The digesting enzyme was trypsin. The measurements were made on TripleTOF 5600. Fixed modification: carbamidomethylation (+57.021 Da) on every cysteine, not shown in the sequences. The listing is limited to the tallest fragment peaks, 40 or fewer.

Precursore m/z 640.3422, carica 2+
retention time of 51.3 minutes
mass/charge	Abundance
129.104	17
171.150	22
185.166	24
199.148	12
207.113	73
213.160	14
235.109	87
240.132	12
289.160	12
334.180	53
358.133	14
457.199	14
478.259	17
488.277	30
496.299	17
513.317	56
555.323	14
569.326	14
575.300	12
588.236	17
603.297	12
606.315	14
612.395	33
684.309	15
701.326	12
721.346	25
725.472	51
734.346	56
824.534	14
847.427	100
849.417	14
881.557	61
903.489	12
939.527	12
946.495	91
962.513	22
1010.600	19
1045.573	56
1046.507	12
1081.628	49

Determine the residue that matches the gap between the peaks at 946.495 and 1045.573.
The gap equals 99.078 and corresponds to valine (V), which has a residue mass of 99.068.

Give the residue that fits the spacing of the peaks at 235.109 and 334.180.
The gap comes to 99.071. The residue that fits is valine (V), residue mass 99.068.

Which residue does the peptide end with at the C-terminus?
Lysine, i.e. K.

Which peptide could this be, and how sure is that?
SFVVLMDNQVK (prob. 99%)

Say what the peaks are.
* 488.277 = y4+
* 603.297 = y5+
* 734.346 = y6+
* 847.427 = y7+
* 946.495 = y8+
* 1045.573 = y9+
* 235.109 = b2+
* 334.180 = b3+
* 207.113 = a2+
* 213.160 = internal VL
* 358.133 = internal DNQ
* 457.199 = internal DNQV

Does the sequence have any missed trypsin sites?
The peptide contains none.

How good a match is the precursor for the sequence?
+4.4 ppm, based on a calculated m/z of 640.3394.

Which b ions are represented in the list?
b2 and b3.